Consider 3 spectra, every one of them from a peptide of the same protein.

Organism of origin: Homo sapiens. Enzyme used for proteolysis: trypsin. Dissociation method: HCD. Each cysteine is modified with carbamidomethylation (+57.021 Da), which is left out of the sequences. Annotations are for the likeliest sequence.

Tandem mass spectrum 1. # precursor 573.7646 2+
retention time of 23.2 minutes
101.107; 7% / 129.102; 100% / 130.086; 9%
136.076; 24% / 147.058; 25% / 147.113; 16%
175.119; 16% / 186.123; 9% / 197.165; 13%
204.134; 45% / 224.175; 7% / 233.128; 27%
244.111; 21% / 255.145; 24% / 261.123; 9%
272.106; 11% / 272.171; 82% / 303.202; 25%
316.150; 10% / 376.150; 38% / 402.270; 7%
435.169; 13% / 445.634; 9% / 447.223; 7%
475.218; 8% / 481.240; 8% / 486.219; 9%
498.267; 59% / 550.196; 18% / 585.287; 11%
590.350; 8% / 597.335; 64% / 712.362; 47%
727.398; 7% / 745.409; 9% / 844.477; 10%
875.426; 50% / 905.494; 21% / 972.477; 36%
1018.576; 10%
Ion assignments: {"175.119": "y1", "272.171": "y2", "498.267": "y4", "597.335": "y5", "712.362": "y6", "875.426": "y7", "972.477": "y8", "272.106": "b2", "435.169": "b3", "550.196": "b4", "255.145": "y2-17", "481.240": "y4-17", "147.058": "a1", "244.111": "a2", "233.128": "internal PY-28", "261.123": "internal PY", "376.150": "internal PYD", "475.218": "internal PYDV", "136.076": "immonium Y"}
First choice: (+43.01)-MPYDVPEPR (0.99)

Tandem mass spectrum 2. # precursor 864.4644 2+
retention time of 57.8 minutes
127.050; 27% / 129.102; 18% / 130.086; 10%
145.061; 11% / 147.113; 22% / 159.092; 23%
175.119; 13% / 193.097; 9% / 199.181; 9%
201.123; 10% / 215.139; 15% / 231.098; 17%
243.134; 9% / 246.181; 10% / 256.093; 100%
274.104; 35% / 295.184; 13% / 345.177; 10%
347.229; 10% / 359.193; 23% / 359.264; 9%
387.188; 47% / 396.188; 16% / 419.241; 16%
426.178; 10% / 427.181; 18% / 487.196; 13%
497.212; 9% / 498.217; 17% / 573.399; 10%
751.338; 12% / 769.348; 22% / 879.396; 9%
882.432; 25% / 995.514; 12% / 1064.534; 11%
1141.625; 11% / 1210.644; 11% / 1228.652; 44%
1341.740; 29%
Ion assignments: {"147.113": "y1", "246.181": "y2", "347.229": "y3", "573.399": "y5", "1141.625": "y10", "1228.652": "y11", "1341.740": "y12", "145.061": "b1", "274.104": "b2", "387.188": "b3", "129.102": "y1-18", "130.086": "y1-17", "1210.644": "y11-18", "256.093": "b2-18", "359.193": "a3", "201.123": "internal IS", "215.139": "internal TL", "243.134": "internal EI"}
First choice: (+43.01)-TEIISTDNHTLLTVK (0.99)

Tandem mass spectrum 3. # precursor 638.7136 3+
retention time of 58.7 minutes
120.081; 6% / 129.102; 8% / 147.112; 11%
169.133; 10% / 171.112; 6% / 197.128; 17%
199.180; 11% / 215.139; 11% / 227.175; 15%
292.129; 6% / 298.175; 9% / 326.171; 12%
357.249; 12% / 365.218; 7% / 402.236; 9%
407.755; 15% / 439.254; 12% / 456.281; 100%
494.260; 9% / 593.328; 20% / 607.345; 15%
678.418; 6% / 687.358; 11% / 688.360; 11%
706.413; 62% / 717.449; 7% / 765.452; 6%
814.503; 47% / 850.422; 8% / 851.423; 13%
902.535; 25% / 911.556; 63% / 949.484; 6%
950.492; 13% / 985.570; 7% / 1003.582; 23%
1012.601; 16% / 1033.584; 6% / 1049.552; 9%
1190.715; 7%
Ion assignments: {"147.112": "y1", "717.449": "y7", "814.503": "y8", "407.755": "y8^2+", "911.556": "y9", "456.281": "y9^2+", "1012.601": "y10", "197.128": "b2", "365.218": "b4", "593.328": "b6", "706.413": "b7", "902.535": "b9", "1003.582": "b10", "129.102": "y1-18", "1190.715": "y12-18", "985.570": "b10-18", "169.133": "a2", "678.418": "a7", "171.112": "internal GL", "215.139": "internal TL", "298.175": "internal PVT", "326.171": "internal PVE", "439.254": "internal PVEI", "494.260": "internal PAPVE", "607.345": "internal PAPVEI"}
First choice: VPAPVEIPVTPPTLVSGLK (0.98)

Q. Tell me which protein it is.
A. Titin (TTN, Q8WZ42).